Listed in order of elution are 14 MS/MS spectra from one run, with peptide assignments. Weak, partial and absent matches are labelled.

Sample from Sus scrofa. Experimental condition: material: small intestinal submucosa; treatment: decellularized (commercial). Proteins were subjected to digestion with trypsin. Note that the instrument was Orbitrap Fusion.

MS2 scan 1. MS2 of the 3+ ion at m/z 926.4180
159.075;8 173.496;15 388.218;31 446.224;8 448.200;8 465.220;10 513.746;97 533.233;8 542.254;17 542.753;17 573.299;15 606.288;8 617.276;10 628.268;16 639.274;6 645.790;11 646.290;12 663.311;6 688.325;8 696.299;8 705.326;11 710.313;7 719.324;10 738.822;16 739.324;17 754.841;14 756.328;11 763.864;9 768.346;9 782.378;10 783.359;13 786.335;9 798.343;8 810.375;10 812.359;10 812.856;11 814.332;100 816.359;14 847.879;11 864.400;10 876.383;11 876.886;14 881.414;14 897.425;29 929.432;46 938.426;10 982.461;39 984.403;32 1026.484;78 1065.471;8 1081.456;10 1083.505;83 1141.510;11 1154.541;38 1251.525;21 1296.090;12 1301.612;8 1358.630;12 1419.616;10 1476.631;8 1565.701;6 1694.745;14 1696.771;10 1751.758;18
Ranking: unidentified

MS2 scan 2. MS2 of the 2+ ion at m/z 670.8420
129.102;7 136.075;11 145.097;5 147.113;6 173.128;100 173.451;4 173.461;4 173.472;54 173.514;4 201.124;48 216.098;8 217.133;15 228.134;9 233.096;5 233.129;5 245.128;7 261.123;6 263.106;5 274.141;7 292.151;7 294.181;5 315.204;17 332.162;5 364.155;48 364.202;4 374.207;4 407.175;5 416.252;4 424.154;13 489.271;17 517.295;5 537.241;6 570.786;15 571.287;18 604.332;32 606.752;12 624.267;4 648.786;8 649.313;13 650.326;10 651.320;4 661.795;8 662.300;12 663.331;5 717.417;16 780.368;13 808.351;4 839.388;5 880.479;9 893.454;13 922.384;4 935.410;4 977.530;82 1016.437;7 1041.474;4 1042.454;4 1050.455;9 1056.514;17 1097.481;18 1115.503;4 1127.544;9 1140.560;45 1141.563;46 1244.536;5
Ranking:
  TVM[+31.9898]PYISTTPAK: 90%
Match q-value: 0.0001 | Order not fixed by the main ion series: T1-V2, P10-A11
Labelled peaks:
129.102  y1-18
136.075  imm Y
147.113  y1
173.128  a2
201.124  b2
233.129  int(PY-28)
261.123  int(PY)
263.106  int(VM[+31.9898])
315.204  y3
364.155  b3
374.207  int(PYI)
416.252  y4
424.154  int(M[+31.9898]PY)
489.271  y9^2
517.295  y5
537.241  int(M[+31.9898]PYI)
570.786  y10^2
571.287  y10^2+i
604.332  y6
624.267  b5
717.417  y7
880.479  y8
977.530  y9
1140.560  y10
1141.563  y10+i

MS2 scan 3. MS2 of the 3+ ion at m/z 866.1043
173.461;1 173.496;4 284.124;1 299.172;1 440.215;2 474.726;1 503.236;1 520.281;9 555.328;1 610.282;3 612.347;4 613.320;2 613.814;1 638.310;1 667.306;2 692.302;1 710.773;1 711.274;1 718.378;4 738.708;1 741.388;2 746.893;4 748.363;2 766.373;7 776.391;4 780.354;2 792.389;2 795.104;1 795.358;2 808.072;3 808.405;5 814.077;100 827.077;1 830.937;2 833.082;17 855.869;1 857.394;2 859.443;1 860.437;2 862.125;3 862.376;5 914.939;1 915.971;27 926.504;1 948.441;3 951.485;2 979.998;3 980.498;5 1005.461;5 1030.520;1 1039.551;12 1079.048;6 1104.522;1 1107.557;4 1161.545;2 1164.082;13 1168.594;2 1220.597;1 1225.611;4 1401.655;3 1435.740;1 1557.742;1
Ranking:
  VGP[+15.9949]P[+15.9949]GPTGAP[+15.9949]GPAGPLGEP[+15.9949]GKEGPP[+15.9949]GLR: 70%
  something else: 30%
Labelled peaks:
284.124  int(GP[+15.9949]P[+15.9949])
299.172  int(P[+15.9949]GK)
440.215  b5
520.281  y10^2
555.328  y5
612.347  y6
613.320  y12^2
638.310  b7
718.378  y14^2
741.388  y7
746.893  y15^2
748.363  b9-18
766.373  b9
776.391  y25^3
814.077  y26^3
830.937  y17^2
833.082  y27^3
859.443  y18^2
860.437  p-17^3
915.971  y19^2
926.504  y9
951.485  y20^2
979.998  y21^2
980.498  y21^2+i
1030.520  y22^2
1039.551  y10
1079.048  y23^2
1104.522  b13
1107.557  y24^2
1161.545  b14
1164.082  y25^2
1168.594  y11
1220.597  y26^2
1225.611  y12
1435.740  y14
1557.742  b18

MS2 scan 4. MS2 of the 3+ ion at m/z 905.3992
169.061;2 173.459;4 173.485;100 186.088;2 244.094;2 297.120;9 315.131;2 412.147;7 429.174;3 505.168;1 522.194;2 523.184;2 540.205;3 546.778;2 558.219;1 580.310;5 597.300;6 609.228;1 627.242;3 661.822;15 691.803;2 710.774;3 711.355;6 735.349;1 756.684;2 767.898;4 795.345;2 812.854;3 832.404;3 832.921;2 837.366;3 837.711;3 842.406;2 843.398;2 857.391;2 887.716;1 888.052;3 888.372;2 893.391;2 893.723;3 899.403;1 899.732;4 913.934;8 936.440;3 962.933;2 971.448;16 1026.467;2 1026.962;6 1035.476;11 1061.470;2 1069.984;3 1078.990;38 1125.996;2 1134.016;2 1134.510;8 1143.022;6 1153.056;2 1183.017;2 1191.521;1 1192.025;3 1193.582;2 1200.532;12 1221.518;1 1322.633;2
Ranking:
  EGQDQSQDM[+31.9898]ELVETRPSGDGTFQK: 90%
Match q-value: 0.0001 | Order not fixed by the main ion series: E1-Q3, M9-E10, P16-D19, G20-K24
Labelled peaks:
169.061  b2-18
186.088  int(GQ)
244.094  int(QD)
297.120  b3-18
315.131  b3
412.147  b4-18
429.174  int(GQDQ)
540.205  b5-18
546.778  y10^2
558.219  b5
580.310  y5
597.300  y11^2
627.242  b6-18
661.822  y12^2
711.355  y13^2
767.898  y14^2
899.403  p-18^3
899.732  p-17^3
913.934  y16^2
936.440  y9
962.933  y17-17^2
971.448  y17^2
1026.467  y18-18^2
1026.962  y18-17^2
1035.476  y18^2
1069.984  y19-18^2
1078.990  y19^2
1134.016  y20-18^2
1134.510  y20-17^2
1143.022  y20^2
1191.521  y21-18^2
1192.025  y21-17^2
1193.582  y11
1200.532  y21^2
1322.633  y12

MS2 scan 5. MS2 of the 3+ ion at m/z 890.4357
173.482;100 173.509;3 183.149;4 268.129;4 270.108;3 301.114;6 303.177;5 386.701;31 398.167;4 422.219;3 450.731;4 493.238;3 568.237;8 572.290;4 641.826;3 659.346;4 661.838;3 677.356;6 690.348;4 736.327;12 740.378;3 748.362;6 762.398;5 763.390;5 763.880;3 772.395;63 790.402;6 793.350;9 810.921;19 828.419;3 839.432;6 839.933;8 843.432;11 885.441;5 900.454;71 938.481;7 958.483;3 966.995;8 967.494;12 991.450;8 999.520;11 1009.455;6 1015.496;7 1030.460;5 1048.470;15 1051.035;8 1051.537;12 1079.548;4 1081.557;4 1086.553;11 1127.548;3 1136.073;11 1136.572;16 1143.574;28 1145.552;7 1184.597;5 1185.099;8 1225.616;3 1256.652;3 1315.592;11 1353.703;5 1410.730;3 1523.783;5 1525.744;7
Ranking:
  GEAGP[+15.9949]KGEP[+15.9949]GPHGIQGP[+15.9949]IGP[+15.9949]PGEEGKR: 15%
  GEAGPKGEP[+15.9949]GP[+15.9949]HGIQGP[+15.9949]IGP[+15.9949]PGEEGKR: 15%
  something else: 70%
The site of the modification is ambiguous.
Labelled peaks for the leading candidate:
386.701  y7^2
762.398  y15^2
772.395  y7
828.419  y25^3
885.441  y8
991.450  b11-18
1009.455  b11
1225.616  y12
1523.783  y15

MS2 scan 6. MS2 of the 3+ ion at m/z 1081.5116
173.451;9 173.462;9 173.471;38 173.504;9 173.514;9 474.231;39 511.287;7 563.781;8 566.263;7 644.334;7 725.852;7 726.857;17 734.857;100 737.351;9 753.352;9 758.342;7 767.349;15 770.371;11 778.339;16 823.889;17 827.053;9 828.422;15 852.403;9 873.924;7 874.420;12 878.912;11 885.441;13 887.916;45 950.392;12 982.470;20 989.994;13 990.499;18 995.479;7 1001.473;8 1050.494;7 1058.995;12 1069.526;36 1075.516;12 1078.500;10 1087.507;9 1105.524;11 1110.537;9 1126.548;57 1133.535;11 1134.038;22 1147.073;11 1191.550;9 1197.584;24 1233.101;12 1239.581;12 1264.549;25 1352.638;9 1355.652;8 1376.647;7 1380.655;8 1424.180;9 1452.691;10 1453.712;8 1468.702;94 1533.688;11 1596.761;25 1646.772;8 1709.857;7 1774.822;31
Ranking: no reliable match

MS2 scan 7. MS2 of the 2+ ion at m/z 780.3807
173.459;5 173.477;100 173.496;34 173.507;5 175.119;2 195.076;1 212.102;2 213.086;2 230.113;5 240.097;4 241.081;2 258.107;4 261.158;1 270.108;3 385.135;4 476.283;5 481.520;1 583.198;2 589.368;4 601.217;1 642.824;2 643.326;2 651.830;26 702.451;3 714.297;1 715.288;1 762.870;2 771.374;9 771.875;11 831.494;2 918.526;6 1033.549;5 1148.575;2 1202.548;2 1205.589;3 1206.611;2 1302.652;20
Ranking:
  QEPGDN[+0.9840]SEILSTLR: 99%
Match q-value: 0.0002 | Order not fixed by the main ion series: Q1-E2, S11-L13
Labelled peaks:
175.119  y1
230.113  a2
240.097  b2-18
241.081  b2-17
258.107  b2
270.108  int(PGD)
385.135  int(PGDN[+0.9840])
476.283  y4
589.368  y5
642.824  y12-18^2
643.326  y12-18^2+i
651.830  y12^2
702.451  y6
771.374  p-18^2
771.875  p-17^2
831.494  y7
918.526  y8
1033.549  y9
1148.575  y10
1205.589  y11
1302.652  y12

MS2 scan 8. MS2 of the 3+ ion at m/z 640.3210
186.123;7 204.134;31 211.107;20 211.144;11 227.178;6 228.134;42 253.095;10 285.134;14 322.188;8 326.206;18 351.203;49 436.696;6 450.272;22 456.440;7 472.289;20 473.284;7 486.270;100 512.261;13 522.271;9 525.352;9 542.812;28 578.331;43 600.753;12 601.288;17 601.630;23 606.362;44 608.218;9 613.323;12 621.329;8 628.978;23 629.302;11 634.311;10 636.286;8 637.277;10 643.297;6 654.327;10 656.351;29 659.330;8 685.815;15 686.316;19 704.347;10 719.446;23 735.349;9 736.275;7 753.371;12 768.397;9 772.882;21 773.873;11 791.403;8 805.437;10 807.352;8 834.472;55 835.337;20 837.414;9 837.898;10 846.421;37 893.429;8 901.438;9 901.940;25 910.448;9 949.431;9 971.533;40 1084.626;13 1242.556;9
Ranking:
  VQFHTC[+47.9847]AIHDLGVVFGK: 85%
  something else: 15%
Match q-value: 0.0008 | Order not fixed by the main ion series: T5-C6, G16-K17
Labelled peaks:
186.123  y2-18
204.134  y2
211.107  b2-17
228.134  b2
253.095  int(HD)
285.134  int(FH)
322.188  int(AIH)
351.203  y3
450.272  y4
486.270  y9^2
512.261  b4
542.812  y10^2
578.331  y11^2
600.753  b10^2
606.362  y6
634.311  p-18^3
685.815  b12^2
686.316  b12^2+i
704.347  y13^2
719.446  y7
735.349  b13^2
772.882  y14^2
807.352  a7
834.472  y8
835.337  b7
837.414  y15-18^2
837.898  y15-17^2
846.421  y15^2
901.438  y16-18^2
901.940  y16-17^2
910.448  y16^2
971.533  y9
1084.626  y10

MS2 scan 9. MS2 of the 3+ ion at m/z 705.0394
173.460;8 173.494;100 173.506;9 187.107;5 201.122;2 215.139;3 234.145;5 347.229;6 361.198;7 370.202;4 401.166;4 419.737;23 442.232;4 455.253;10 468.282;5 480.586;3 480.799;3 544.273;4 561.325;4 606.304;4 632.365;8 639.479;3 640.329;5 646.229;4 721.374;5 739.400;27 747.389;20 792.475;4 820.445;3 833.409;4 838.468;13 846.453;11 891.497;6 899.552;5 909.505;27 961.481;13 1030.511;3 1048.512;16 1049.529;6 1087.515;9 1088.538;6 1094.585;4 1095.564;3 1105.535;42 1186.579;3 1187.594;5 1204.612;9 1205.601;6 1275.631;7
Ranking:
  QN[+0.9840]VVPTVVAVGSDVDADVLSK: 70%
  Q[+0.9840]NVVPTVVAVGSDVDADVLSK: 25%
The site of the modification is ambiguous.
Labelled peaks for the leading candidate:
201.122  int(TV)
215.139  y4-17^2
234.145  y2
347.229  y3
401.166  int(DVDA)
442.232  b4
468.282  int(PTVVA)
544.273  y11-18^2
561.325  y5
632.365  y6
640.329  b6
739.400  b7
747.389  y7
820.445  b8-18
838.468  b8
846.453  y8
891.497  b9-18
909.505  b9
961.481  y9
1030.511  y10-18
1048.512  y10
1087.515  y11-18
1105.535  y11
1186.579  y12-18
1187.594  y12-17
1204.612  y12
1275.631  y13

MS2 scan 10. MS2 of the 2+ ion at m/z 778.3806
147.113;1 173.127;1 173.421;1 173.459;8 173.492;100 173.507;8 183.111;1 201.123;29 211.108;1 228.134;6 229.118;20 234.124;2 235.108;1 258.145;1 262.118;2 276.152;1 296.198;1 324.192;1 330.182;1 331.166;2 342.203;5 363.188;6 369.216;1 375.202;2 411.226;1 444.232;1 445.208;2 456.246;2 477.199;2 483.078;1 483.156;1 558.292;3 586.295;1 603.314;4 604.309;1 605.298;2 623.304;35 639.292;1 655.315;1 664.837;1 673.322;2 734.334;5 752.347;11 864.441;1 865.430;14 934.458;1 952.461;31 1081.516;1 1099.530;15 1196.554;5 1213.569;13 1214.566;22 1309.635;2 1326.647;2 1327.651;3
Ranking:
  DLLN[+0.9840]FSLEPYSEK: 85%
  DLLNFSLEPYSEK picked at isotope +1: 15%
The extra dalton could be deamidation or an isotope peak.
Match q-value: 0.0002 | Order not fixed by the main ion series: D1-L2, P9-Y10
Labelled peaks for the leading candidate:
147.113  y1
201.123  a2
211.108  b2-18
229.118  b2
235.108  int(FS)
258.145  y2-18
276.152  y2
324.192  b3-18
342.203  b3
363.188  y3
477.199  int(EPYS)
605.298  y5-18
623.304  y5
655.315  y11-18^2
673.322  b6-18
734.334  y6-18
752.347  y6
865.430  y7
934.458  y8-18
952.461  y8
1081.516  y9-18
1099.530  y9
1196.554  y10-18
1214.566  y10
1309.635  y11-18
1327.651  y11

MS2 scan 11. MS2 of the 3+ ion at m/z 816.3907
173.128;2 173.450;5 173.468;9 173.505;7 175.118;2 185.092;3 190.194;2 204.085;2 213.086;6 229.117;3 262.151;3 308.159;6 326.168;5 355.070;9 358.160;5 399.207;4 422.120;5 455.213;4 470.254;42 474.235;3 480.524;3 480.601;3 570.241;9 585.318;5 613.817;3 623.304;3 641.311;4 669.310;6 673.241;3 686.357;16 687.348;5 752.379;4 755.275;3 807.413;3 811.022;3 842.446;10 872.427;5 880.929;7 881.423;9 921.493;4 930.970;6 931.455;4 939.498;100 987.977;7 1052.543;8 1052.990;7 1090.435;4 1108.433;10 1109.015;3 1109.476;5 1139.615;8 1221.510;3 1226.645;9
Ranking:
  ETIEDVEEM[+31.9898]LSSLPGVTSVHSR: 85%
  something else: 15%
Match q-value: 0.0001 | Order not fixed by the main ion series: E1-E4, D5-V6, E7-M9, S12-L13, G15-V16, T17-V19
Labelled peaks:
175.118  y1
213.086  b2-18
229.117  int(VE)
262.151  y2
326.168  b3-18
358.160  int(IED)
399.207  y3
422.120  int(EEM[+31.9898])
455.213  b4-18
470.254  y9^2
570.241  b5-18
669.310  b6-18
686.357  y6
842.446  y8
880.929  y16^2
881.423  y16^2+i
921.493  y9-18
939.498  y9
987.977  y18^2
1108.433  b9
1139.615  y11
1221.510  b10
1226.645  y12

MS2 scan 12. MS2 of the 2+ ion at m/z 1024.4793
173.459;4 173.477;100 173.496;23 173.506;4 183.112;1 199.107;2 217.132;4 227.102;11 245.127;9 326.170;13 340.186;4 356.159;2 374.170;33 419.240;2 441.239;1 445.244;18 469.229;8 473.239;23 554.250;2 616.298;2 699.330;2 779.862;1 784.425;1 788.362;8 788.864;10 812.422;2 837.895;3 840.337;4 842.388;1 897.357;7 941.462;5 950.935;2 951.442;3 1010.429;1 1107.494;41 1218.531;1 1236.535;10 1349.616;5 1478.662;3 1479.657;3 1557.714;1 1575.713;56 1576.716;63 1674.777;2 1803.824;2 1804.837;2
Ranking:
  FPEVPELEPLGP[+15.9949]M[+15.9949]C[+58.0055]PFR: 70%
  something else: 30%
Labelled peaks:
199.107  int(PE-28)
217.132  a2
227.102  int(PE)
245.127  b2
326.170  int(PEV)
340.186  int(PEL)
356.159  b3-18
374.170  b3
419.240  y3
445.244  a4
469.229  int(PELE)
473.239  b4
554.250  y9^2
699.330  b6
784.425  a7
788.362  y13^2
788.864  y13^2+i
812.422  b7
837.895  y14^2
840.337  y6
897.357  y7
941.462  b8
950.935  y16^2
951.442  y16^2+i
1107.494  y9
1218.531  y10-18
1236.535  y10
1349.616  y11
1478.662  y12
1479.657  y12+i
1557.714  y13-18
1575.713  y13
1576.716  y13+i
1674.777  y14
1803.824  y15
1804.837  y15+i

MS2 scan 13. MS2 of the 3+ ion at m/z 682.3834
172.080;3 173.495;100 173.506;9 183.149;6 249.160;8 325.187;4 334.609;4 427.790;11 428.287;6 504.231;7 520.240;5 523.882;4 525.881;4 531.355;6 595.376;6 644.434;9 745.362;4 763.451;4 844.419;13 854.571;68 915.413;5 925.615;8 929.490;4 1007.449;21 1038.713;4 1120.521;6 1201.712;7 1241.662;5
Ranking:
  IYQDPQVM[+31.9898]LAPLISIALK: 40%
  something else: 60%
Labelled peaks:
249.160  a2
325.187  int(PQV)
427.790  y8^2
520.240  b4
531.355  y5
644.434  y6
745.362  b6
763.451  y14^2
844.419  b7
854.571  y8
925.615  y9
1007.449  b8
1120.521  b9
1201.712  y11

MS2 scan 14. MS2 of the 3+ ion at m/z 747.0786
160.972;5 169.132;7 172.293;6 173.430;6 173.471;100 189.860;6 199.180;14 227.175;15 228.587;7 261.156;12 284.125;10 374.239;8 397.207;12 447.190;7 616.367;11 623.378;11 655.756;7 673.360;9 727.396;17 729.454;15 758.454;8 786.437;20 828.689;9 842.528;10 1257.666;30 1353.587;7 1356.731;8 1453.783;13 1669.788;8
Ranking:
  LLYPADIPVGN[+0.9840]DQLLEILNK: 80%
  LLYPADIPVGNDQ[+0.9840]LLEILNK: 15%
The site of the modification is ambiguous.
Labelled peaks for the leading candidate:
199.180  a2
227.175  b2
261.156  y2
284.125  int(PAD)
374.239  y3
397.207  int(PADI)
447.190  int(YPAD)
616.367  y5
673.360  b6
727.396  y13^2
729.454  y6
786.437  b7
842.528  y7
1257.666  y11
1356.731  y12
1453.783  y13